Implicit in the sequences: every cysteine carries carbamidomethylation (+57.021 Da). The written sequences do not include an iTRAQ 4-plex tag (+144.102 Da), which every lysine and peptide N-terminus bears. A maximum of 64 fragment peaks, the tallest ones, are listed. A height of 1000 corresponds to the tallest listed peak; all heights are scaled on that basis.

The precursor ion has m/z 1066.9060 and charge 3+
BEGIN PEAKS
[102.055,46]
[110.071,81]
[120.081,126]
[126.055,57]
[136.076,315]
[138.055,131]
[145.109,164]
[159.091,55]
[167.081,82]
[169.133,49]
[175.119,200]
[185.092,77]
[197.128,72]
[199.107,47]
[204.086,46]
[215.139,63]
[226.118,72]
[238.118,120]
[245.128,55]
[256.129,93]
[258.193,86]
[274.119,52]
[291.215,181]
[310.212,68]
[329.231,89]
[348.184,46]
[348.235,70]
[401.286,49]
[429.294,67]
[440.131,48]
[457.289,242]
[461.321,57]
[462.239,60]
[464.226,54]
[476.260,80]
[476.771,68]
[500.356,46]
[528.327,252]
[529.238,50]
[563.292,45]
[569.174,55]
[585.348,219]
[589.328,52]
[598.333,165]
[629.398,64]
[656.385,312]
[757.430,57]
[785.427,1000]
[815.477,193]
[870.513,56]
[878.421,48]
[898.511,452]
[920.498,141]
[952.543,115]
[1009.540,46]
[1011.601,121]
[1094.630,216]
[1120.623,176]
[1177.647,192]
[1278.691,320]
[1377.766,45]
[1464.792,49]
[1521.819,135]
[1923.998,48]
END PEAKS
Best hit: LAQAGAEILTYPSAFGSVTGPAHWEVLLR (99%)
Modifications: only the fixed ones; Formula: C145[13C]3H228N37[15N]O41; Error: -1.0 ppm; Matched intensity: 79%; Backbone bonds with an ion: 22 of 28; Organism: Mus musculus; Precursor neutral mass: 3197.696 Da; Order not fixed by the main ion series: T10-Y11, P12-F15, P21-A22
Ion assignments: 785.427 -> b7 | 898.511 -> b8 | 1278.691 -> y11 | 136.076 -> imm(Y) | 656.385 -> b6 | 528.327 -> b4 | 457.289 -> b3 | 585.348 -> b5 | 1094.630 -> b10-H2O | 175.119 -> y1 | 815.477 -> y6 | 1177.647 -> y10 | 1120.623 -> y9 | 145.109 -> cleaved tag | 1521.819 -> y14 | 120.081 -> imm(F) | 1011.601 -> b9 | 238.118 -> int PSA-H2O | 952.543 -> y7 | 256.129 -> int PSA | 329.231 -> b2 | 258.193 -> b1 | 167.081 -> int PS-H2O | 110.071 -> imm(H) | 185.092 -> int PS | 226.118 -> int GPA | 197.128 -> int LT-H2O | 476.771 -> y7++ | 429.294 -> a3 | 629.398 -> y5 | 215.139 -> int LT | 757.430 -> a7 | 870.513 -> a8 | 159.091 -> imm(W) | 589.328 -> y10++ | 401.286 -> y3 | 1464.792 -> y13 | 1923.998 -> y18 | 500.356 -> y4 | 102.055 -> imm(E) | 1377.766 -> y12

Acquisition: Derived from Mus musculus. Conditions of this sample: material: sperm; itraq mix: Cmtm4 knockout and wild type. Protease for the digest: trypsin. MS used: Q Exactive.